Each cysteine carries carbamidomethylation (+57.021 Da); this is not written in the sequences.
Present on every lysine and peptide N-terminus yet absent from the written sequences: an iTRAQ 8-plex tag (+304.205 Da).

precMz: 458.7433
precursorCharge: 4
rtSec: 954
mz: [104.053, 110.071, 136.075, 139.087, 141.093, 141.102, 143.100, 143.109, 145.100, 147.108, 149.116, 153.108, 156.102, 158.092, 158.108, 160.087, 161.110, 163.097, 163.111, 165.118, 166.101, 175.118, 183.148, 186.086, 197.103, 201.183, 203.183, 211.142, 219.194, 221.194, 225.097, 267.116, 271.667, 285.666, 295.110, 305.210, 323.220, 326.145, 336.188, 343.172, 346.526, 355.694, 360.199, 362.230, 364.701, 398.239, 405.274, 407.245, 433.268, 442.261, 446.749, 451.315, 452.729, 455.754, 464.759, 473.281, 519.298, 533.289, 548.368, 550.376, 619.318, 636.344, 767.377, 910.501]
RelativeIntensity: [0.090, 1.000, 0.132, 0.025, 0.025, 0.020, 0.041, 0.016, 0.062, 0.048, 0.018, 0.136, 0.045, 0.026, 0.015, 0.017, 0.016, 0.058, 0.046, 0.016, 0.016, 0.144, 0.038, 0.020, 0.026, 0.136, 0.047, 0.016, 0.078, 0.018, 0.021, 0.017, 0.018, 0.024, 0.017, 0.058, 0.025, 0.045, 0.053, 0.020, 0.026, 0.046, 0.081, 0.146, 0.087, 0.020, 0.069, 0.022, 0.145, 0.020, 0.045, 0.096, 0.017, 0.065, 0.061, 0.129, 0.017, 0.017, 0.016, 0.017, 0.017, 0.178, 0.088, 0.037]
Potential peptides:
#1 GAHTGLSHMYLGQR (confidence 99%)
Mods: only the fixed ones | Monoisotopic mass: 1830.9466 Da | Precursor mass error: -1.4 ppm | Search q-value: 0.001 | Measured neutral mass: 1830.944 Da
Peak annotations:
imm(H) 110.071
y5 636.344
b1 362.230
b2 433.268
y1 175.118
imm(Y) 136.075
y4 473.281
imm(M) 104.053
y6 767.377
b5(2+) 364.701
y3 360.199
a2 405.274
b7-H2O(2+) 455.754
b7(2+) 464.759
whole tag 305.210
b4(2+) 336.188
b5-H2O(2+) 355.694
b7-H2O 910.501
internal SH-CO 197.103
y1-NH3 158.092
b3(2+) 285.666
internal SH 225.097
internal GQ 186.086
y3-NH3 343.172
y7(2+) 452.729
internal MY 295.110
internal MY-CO 267.116
b8(2+) 533.289
y5-NH3 619.318

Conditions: The material is from Prorocentrum donghaiense. Trizol protein extraction, reduction/alkylation, trypsin digestion, C18 desalting, iTRAQ 8-plex labelling, high-pH reversed-phase fractionation, nano-LC-MS/MS on a Q Exactive. Sample details: material: cells; medium: K medium in filtered seawater (30 psu); itraq mix: 19, 22, 25 and 28 °C, two biological replicates each. Proteins were digested with trypsin. MS2 spectra: HCD, acquired on Q Exactive.